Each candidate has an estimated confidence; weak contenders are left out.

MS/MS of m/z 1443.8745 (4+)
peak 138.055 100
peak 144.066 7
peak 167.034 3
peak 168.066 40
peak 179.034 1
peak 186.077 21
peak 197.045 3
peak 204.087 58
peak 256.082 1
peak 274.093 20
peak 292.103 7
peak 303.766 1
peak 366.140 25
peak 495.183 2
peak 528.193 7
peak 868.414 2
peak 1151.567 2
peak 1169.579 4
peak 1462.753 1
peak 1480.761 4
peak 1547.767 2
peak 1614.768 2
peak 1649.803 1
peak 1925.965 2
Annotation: none
Suggested sequence: no reliable match

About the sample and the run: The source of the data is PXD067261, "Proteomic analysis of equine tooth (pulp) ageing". Sampled organism(s): Equus caballus. Conditions of this sample: material: dental pulp of cheek tooth; extract: guanidine hydrochloride extract. Enzymatic digestion was performed using trypsin. Acquisition instrument: Q Exactive HF.